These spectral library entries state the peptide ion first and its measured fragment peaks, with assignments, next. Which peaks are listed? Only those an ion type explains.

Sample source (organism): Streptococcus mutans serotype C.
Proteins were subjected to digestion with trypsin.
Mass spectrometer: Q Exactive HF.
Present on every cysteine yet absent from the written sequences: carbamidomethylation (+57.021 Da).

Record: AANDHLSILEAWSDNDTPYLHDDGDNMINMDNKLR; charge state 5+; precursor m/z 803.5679
* 288.202   0.10 y_2
* 432.135   0.06 internal SDND
* 445.729   0.13 y_7++
* 502.270   0.05 y_8++
* 509.211   0.10 b_5
* 530.339   0.33 y_4
* 532.770   0.09 b_10++
* 594.296   0.06 a_6
* 622.290   0.15 b_6
* 645.369   0.23 y_5
* 661.330   0.05 b_12++
* 691.321   0.16 b_7-H2O
* 709.328   0.22 b_7
* 776.407   0.29 y_6
* 794.418   0.05 a_8
* 805.390   0.11 b_8-NH3
* 822.410   0.47 b_8
* 825.859   0.04 y_14++
* 890.450   1.00 y_7
* 894.391   0.24 y_15++
* 935.497   0.30 b_9
* 950.927   0.10 y_16++
* 1003.530   0.34 y_8
* 1032.479   0.05 y_17++
* 1064.534   0.41 b_10
* 1072.477   0.10 y_18-NH3++
* 1080.991   0.39 y_18++
* 1117.547   0.11 b_11-H2O
* 1131.502   0.05 y_19++
* 1134.574   0.08 y_9
* 1135.573   0.69 b_11
* 1248.597   0.10 y_10
Confidence: almost certain, 99%

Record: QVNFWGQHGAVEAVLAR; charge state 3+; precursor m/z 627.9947
* 175.119   0.70 y_1
* 200.139   0.38 a_2
* 210.124   0.12 b_2-H2O
* 211.107   0.16 b_2-NH3
* 325.151   0.42 b_3-NH3
* 359.241   0.15 y_3
* 511.788   0.17 y_10++
* 529.343   0.17 y_5
* 658.389   0.36 y_6
* 757.454   0.40 y_7
* 827.929   0.20 y_15++
* 885.510   1.00 y_9
* 1022.572   0.20 y_10
* 1207.642   0.12 y_12
Confidence: almost certain, 99%